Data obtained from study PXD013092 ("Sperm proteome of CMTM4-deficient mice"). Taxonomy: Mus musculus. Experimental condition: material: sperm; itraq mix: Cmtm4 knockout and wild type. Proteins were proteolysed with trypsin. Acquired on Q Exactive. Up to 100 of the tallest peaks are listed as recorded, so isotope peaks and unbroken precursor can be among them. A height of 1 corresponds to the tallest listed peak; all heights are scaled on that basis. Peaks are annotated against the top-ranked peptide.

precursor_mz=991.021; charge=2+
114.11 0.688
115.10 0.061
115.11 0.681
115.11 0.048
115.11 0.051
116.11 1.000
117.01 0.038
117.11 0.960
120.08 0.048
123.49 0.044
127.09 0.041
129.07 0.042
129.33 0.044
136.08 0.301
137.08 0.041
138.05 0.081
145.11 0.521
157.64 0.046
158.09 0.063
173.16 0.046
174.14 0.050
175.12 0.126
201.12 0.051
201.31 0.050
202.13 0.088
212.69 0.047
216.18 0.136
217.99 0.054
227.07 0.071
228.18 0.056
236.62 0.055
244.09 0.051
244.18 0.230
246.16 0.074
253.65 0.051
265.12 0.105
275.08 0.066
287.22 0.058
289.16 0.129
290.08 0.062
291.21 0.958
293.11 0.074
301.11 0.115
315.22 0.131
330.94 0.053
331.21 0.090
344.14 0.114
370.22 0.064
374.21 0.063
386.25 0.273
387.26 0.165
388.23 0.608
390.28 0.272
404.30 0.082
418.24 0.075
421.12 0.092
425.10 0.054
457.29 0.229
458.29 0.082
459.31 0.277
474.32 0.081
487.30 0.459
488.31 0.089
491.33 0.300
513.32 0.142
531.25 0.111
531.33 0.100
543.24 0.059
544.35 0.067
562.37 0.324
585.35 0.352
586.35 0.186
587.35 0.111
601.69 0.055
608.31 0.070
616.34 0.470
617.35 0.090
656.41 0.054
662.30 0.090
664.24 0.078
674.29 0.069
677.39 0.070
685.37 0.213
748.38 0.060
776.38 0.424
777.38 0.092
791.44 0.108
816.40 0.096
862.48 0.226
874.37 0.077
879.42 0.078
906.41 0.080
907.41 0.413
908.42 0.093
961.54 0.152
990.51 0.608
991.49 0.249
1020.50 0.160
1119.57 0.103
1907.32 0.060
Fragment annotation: 114.11 reporter, 115.10 reporter, 115.11 reporter, 115.11 reporter, 115.11 reporter, 116.11 reporter, 117.11 reporter, 145.11 intact tag, 201.12 internal TV, 216.18 a1, 244.18 b1, 290.08 internal EC(cam), 291.21 y1, 301.11 internal AND, 331.21 b2, 370.22 b3-H2O, 388.23 b3, 390.28 y2, 421.12 internal EC(cam)M, 459.31 a4, 487.30 b4, 488.31 b4 M+1, 491.33 y3, 544.35 y4-H2O, 562.37 y4, 616.34 b5, 617.35 b5 M+1, 677.39 y5, 748.38 a6, 776.38 b6, 777.38 b6 M+1, 791.44 y6, 862.48 y7, 879.42 a7, 907.41 b7, 908.42 b7 M+1, 961.54 y8, 1020.50 b8, 1119.57 b9
Peptide call: (itraq4)-VSGVEC(cam)MIVANDATVK(itraq4)
Chance of being right: 99%
Matched intensity: 63% | Bond coverage: 15 of 15 | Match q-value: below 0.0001 | Protein's organism: Mus musculus | Residues the ladder does not order: none